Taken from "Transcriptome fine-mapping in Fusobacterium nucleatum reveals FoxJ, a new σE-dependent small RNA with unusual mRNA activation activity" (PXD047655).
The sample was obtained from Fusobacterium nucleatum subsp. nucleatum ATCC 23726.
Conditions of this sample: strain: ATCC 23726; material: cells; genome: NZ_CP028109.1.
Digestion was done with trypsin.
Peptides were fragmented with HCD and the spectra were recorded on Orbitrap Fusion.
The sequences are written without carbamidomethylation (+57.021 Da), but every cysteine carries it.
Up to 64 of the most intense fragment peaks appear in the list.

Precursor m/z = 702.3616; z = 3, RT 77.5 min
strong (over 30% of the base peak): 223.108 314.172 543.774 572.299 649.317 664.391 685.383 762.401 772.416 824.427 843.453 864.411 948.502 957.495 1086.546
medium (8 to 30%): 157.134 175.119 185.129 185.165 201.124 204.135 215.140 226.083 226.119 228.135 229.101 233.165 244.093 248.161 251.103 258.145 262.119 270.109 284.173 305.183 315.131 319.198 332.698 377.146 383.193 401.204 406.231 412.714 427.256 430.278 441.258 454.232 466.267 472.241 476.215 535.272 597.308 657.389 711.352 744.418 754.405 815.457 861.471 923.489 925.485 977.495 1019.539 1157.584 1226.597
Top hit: RNIGMLSANEASVINETTGK
Assignment confidence: 0.99
Runners-up: n/a
Theoretical neutral mass: 2104.0583 Da
Share of listed intensity explained: 53%
Bonds covered: 15 of 19
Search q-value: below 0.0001
Source protein: Autotransporter beta-domain protein (HMPREF0397_1159, D5RD74)
Residues: 670-689
Taxon: Fusobacterium nucleatum
Observed mass: 2104.063 Da
Residues whose order the peaks leave open: R1-G4, G19-K20
Assignments: 762.401: y7, 572.299: b5, 948.502: y9, 685.383: b6, 843.453: b8, 649.317: y6, 957.495: b9, 772.416: b7, 1086.546: b10, 543.774: b10^2, 244.093: NE internal, 406.231: y4, 815.457: a8, 1019.539: y10, 754.405: b7-H2O, 861.471: y8, 305.183: y3, 657.389: a6, 1226.597: b12-H2O, 228.135: NI internal, 226.083: NE-H2O internal, 1157.584: b11, 441.258: b4, 535.272: y5, 204.135: y2, 744.418: a7, 258.145: ASV internal, 315.131: ANE internal, 201.124: LS internal